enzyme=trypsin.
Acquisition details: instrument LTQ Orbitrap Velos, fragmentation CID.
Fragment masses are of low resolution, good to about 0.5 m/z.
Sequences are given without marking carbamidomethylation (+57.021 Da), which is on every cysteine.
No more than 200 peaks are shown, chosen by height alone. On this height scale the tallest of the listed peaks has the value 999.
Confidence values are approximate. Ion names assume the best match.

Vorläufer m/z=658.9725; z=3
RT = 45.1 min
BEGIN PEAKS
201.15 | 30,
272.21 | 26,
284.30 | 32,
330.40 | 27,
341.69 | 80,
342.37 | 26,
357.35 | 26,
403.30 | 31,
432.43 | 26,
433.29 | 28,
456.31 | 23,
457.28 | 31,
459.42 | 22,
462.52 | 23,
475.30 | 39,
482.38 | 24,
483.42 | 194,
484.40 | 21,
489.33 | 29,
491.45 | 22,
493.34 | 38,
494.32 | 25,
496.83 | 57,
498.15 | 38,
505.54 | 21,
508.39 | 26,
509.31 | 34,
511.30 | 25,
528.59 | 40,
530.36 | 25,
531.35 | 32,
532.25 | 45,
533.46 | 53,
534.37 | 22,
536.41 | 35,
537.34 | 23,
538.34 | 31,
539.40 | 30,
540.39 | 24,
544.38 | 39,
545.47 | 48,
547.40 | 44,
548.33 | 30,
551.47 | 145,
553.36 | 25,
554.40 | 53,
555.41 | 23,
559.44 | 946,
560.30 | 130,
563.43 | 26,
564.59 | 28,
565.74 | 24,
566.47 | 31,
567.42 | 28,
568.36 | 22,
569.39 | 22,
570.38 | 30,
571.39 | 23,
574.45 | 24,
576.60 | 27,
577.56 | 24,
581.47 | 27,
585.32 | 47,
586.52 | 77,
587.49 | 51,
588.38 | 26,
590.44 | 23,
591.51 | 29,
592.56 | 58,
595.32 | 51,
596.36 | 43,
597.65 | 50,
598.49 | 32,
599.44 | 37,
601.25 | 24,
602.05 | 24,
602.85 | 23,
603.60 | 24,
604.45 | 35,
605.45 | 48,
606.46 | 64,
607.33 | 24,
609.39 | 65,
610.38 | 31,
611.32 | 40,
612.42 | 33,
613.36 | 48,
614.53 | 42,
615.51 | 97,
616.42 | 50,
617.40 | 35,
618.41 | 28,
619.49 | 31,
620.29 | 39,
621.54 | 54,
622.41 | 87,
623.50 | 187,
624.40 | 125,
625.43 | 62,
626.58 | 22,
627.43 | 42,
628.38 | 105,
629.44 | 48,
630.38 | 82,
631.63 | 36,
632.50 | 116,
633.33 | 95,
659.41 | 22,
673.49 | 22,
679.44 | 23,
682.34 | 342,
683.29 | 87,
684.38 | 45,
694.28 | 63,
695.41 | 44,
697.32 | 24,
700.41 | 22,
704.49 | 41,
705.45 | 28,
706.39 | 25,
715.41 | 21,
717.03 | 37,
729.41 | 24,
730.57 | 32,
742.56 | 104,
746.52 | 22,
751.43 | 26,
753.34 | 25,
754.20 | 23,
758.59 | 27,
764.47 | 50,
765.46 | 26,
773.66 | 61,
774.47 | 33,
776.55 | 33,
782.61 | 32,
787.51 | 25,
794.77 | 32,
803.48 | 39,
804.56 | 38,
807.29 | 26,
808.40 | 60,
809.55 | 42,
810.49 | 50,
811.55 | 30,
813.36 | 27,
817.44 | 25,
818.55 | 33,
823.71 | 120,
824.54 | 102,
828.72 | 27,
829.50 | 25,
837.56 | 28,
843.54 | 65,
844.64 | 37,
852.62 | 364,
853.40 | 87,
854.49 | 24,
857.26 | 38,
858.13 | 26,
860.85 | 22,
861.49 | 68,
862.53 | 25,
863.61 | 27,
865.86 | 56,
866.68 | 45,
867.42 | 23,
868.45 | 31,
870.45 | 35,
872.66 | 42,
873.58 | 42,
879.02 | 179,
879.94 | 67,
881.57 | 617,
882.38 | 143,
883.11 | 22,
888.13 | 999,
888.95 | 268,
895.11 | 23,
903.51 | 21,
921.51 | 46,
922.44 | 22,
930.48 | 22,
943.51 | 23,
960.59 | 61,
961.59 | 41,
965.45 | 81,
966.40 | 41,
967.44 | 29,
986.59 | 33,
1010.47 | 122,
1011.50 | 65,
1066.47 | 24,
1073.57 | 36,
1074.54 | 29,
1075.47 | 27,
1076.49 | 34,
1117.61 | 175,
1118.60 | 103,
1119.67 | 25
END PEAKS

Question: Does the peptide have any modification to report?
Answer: The answer is no.

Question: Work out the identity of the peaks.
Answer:
- b2, 201.15
- b3, 272.21
- y5++, 341.69
- y7++, 483.42
- y16+++, 630.38
- y5, 682.34
- y5 isotope, 683.29
- y13++, 823.71
- y14++, 852.62
- y15-H2O++, 879.02
- y15++, 888.13
- y7, 965.45
- y7 isotope, 966.40
- b10, 1010.47
- b10 isotope, 1011.50
- y8, 1066.47

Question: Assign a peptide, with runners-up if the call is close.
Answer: {"SLAGTNDHITPWPSCYR": 0.99}

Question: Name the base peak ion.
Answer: The identity of the m/z 888.13 peak is y15++: the last 15 residues (AGTNDHITPWPSCYR), charge 2+.